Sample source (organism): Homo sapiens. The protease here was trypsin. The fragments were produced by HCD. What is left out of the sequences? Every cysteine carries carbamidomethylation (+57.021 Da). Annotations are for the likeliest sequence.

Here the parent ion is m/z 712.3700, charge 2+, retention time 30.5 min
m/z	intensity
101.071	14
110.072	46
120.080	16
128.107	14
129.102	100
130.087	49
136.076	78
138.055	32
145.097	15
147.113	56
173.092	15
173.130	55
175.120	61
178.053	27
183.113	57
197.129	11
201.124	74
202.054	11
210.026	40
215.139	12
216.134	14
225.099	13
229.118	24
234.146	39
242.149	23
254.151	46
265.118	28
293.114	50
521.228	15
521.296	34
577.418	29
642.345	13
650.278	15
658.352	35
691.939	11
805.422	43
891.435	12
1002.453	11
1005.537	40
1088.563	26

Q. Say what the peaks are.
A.
147.113: y1 +K
234.146: y2 +S
521.296: y5 +SSL
658.352: y6 +H
805.422: y7 +F
1005.537: y9 +SL
201.124: b2 +VT
129.102: y1-H2O
130.087: y1-NH3
216.134: y2-H2O
183.113: b2-H2O
254.151: b3-H2O
173.130: a2
145.097: TA-CO internal
173.092: TA internal
225.099: HS internal
110.072: imm(H)
120.080: imm(F)

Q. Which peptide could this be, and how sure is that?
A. VTAM[Oxidation]SLFHSSLSK
Posterior probability: 0.90

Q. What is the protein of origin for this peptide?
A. Dynein axonemal heavy chain 1 (DNAH1, Q9P2D7), residues 523 to 535.

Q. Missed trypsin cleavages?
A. No, none.

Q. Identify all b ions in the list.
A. b2.

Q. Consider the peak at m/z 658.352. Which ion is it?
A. The ion observed at m/z 658.352 is y6. It represents the last 6 residues (HSSLSK), charge 1+.